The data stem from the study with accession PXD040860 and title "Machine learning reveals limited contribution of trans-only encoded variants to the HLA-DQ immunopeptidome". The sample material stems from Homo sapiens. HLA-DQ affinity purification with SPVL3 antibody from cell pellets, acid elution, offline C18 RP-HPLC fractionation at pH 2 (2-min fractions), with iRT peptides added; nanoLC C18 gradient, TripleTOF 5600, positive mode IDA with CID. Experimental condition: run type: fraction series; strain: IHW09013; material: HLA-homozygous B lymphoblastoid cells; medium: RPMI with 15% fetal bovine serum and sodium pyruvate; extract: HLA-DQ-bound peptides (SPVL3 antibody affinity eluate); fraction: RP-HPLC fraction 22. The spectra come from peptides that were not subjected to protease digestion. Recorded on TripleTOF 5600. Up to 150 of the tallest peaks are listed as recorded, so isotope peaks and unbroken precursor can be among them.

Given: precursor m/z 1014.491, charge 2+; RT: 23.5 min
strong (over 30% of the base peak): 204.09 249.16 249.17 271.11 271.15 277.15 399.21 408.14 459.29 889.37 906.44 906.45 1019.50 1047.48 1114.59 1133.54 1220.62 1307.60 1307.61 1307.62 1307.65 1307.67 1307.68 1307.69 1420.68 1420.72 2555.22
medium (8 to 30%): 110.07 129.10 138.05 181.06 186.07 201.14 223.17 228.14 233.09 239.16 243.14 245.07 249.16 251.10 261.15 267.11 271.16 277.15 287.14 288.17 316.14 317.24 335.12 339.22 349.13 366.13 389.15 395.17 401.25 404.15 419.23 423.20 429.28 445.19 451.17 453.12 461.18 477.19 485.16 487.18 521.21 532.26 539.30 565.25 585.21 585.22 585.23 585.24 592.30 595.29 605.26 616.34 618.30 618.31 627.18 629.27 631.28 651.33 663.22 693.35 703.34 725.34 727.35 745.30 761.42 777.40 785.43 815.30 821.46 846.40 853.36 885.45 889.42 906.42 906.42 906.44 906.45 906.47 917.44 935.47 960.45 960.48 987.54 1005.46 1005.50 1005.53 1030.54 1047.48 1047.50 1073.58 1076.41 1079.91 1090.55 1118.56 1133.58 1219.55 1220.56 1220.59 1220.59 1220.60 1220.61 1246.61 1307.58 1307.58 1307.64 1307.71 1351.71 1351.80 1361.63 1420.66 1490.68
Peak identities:
mz,ion
261.15,y2 +LE
906.44,y7
1005.50,y8 +V
1133.58,y9 +Q
1220.59,y10 +S
1307.62,y11 +S
1420.72,y12 +L
277.15,b2 +LY
631.28,y5-H2O
889.42,y7-NH3
703.34,b6-H2O
1490.68,b13-NH3
249.16,a2
1005.46,parent-H2O++
Candidate: LYEDSLSSQVRTQMELE [90%]
Modifications: none
Chemical formula: C85H138N22O33S
Calculated mass: 2026.9517 Da
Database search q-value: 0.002
Protein: Integral membrane protein 2C (ITM2C, Q9NQX7)
Position in protein: 99-115
Protein's organism: Homo sapiens
Order not shown by the fragments: L1-Y2, E3-S5, R11-E15, L16-E17